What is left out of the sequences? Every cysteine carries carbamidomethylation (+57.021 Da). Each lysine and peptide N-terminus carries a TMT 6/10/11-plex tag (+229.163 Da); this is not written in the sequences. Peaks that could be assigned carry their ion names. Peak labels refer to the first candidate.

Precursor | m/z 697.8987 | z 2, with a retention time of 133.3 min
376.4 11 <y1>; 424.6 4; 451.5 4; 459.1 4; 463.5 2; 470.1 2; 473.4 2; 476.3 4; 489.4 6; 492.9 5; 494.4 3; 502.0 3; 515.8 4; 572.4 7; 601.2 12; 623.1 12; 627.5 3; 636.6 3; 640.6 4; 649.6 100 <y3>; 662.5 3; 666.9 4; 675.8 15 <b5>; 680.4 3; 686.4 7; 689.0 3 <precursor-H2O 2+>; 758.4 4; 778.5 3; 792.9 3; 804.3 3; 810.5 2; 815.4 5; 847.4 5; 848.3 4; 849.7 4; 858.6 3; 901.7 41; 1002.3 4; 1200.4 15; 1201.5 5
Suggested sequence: MAGVSACIK (prob. 35%); NDLEM[+15.9949]GIK with an M+1 precursor (prob. 5%); none of these (prob. 60%)
The fragments do not clearly separate these candidates.
Neutral mass: 1393.783 Da

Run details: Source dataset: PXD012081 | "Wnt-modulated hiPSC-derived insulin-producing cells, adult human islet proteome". The analysed material came from Homo sapiens. Sample conditions: run type: fraction series; material: hiPSC-derived pancreatic endocrine cells and adult pancreatic islets (mixed in TMT pool); extract: basic pH reversed-phase peptide fraction. Proteolysis was carried out with trypsin. How were the spectra acquired? On Orbitrap Fusion, using CID. Fragment m/z values are accurate only to about 0.5.